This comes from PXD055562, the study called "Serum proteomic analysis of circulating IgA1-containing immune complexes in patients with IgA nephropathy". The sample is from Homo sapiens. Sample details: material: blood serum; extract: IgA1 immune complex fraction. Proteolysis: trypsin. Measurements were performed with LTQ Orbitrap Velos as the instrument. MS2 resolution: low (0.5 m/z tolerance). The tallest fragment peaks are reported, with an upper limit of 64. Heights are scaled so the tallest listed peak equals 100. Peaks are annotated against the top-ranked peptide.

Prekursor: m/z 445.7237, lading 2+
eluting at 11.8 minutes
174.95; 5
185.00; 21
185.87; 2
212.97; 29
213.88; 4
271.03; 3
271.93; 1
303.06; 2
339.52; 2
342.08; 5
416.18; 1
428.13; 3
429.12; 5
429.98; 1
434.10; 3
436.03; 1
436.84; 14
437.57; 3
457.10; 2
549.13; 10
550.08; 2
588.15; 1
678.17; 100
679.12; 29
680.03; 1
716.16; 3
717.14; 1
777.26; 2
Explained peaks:
| m/z | ion |
|---|---|
| 174.95 | y1 |
| 185.00 | a2 |
| 212.97 | b2 |
| 303.06 | y2 |
| 342.08 | b3 |
| 429.12 | a4 |
| 434.10 | y3 |
| 436.84 | p-H2O++ |
| 457.10 | b4 |
| 549.13 | y4 |
| 550.08 | y4 isotope |
| 588.15 | b5 |
| 678.17 | y5 |
| 679.12 | y5 isotope |
| 716.16 | b6 |
| 717.14 | b6 isotope |
| 777.26 | y6 |
Assignment: LVEDMQR
P(correct): 0.99
Other possibilities: nothing close
Monoisotopic mass: 889.4328 Da; Precursor mass error: +0.1 ppm; Backbone bonds with an ion: 6 of 6; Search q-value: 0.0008; Precursor neutral mass: 889.433 Da; Order not fixed by the main ion series: none